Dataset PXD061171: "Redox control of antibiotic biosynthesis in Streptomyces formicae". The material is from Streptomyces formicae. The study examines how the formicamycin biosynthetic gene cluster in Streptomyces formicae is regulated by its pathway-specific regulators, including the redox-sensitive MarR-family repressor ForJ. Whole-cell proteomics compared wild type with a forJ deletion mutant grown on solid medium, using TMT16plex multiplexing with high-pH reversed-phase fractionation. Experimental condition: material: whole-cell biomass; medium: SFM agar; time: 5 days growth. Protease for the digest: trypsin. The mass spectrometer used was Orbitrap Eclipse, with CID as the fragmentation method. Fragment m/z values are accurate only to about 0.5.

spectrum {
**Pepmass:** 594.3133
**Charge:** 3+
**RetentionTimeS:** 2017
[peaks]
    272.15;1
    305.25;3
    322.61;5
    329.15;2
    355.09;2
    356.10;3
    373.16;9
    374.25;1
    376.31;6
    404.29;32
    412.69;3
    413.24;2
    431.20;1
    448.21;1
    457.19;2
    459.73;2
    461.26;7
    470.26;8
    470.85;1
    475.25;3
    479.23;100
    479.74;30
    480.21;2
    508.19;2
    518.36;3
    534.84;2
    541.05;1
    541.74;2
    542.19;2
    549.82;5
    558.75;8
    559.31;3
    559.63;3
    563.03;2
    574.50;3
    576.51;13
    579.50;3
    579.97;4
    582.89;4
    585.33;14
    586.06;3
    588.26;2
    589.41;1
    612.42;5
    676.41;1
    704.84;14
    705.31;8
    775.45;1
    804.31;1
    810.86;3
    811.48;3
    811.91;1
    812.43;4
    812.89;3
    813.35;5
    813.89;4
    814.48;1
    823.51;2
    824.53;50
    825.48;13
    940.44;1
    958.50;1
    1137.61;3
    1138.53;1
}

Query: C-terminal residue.
Arginine [R].

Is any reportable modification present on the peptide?
Yes; a TMTpro tag on the N-terminus.

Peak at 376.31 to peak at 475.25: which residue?
The residue mass of valine (V) is 99.07, which matches the gap of 98.94.

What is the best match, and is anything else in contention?
#1 (+304.21)-AVHPDPTDRDTPR (prob. 99%)

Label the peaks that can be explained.
y3 = 373.16 | y3 isotope = 374.25 | b1 = 376.31 | b5++ = 412.69 | b6++ = 461.26 | b2 = 475.25 | y8++ = 479.23 | y10-H2O++ = 576.51 | y10++ = 585.33 | b3 = 612.42 | b10++ = 704.84 | b5 = 824.53 | b5 isotope = 825.48 | b8 = 1137.61 | b8 isotope = 1138.53

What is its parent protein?
Deoxyribose-phosphate aldolase (KY5_5046c, A0A291QF07), residues 79 to 91.

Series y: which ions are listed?
y3, y8 and y10.

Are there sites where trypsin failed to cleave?
1 skipped, after R9.

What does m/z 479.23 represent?
That's y8++ at m/z 479.23, in other words the last 8 residues (PTDRDTPR), charge 2+.